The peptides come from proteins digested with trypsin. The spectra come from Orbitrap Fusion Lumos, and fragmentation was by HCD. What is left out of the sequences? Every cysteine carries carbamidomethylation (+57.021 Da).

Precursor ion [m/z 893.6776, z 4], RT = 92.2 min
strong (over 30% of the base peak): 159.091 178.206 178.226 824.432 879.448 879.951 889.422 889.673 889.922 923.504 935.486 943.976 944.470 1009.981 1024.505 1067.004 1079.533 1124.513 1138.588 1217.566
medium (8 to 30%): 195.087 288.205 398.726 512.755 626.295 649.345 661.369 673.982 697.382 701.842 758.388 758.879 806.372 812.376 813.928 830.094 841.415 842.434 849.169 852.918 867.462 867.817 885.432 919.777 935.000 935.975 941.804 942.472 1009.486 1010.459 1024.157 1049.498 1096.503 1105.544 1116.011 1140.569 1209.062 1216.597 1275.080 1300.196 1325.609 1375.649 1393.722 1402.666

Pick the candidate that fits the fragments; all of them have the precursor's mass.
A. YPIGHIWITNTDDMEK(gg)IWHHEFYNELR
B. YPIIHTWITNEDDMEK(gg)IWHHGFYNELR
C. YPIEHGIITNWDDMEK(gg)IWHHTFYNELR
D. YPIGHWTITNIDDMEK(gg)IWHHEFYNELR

C

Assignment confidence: 99%
Matched peaks: 288.205 y2 +LR | 841.415 y6 | 942.472 y7 +T | 1079.533 y8 +H | 1216.597 y9 +H | 1402.666 y10 +W | 701.842 y10 2+ | 758.388 y11 2+ +I | 879.448 y12 2+ +K(gg) | 943.976 y13 2+ +E | 1009.486 y14 2+ +M | 1067.004 y15 2+ +D | 1124.513 y16 2+ +D | 1217.566 y17 2+ +W | 852.918 y26 4+ | 923.504 b8 | 1138.588 b10 +TN | 1116.011 y16-NH3 2+ | 1209.062 y17-NH3 2+ | 889.422 precursor-NH3 4+ | 159.091 imm. W | 879.951 y12 2+ M+1 | 889.673 precursor-NH3 4+ M+1 | 889.922 precursor-NH3 4+ M+2 | 944.470 y13 2+ M+1